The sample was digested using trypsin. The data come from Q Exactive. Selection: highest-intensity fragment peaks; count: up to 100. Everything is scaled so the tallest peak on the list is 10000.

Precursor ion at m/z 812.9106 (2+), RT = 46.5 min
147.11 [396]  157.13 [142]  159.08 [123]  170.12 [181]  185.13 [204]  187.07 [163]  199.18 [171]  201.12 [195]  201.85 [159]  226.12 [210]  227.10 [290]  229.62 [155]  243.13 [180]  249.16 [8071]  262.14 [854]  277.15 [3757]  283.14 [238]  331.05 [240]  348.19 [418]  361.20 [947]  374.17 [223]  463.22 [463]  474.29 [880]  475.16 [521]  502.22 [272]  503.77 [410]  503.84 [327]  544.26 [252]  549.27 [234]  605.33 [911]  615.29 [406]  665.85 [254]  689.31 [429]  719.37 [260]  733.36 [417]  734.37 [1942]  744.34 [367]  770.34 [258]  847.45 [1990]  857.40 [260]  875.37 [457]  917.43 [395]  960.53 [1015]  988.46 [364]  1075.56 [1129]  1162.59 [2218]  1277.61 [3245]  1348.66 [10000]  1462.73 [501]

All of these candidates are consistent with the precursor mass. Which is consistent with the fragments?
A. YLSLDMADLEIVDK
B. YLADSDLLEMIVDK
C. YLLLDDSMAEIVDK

Best fit: B

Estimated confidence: high
Peaks accounted for: 147.11 [y1]; 157.13 [internal LA-28]; 159.08 [internal AD-28]; 185.13 [internal LA]; 187.07 [internal AD]; 243.13 [internal LE]; 249.16 [a2]; 262.14 [y2]; 277.15 [b2]; 348.19 [b3]; 361.20 [y3]; 374.17 [internal LEM]; 463.22 [b4]; 474.29 [y4]; 605.33 [y5]; 734.37 [y6]; 847.45 [y7]; 960.53 [y8]; 1075.56 [y9]; 1162.59 [y10]; 1277.61 [y11]; 1348.66 [y12]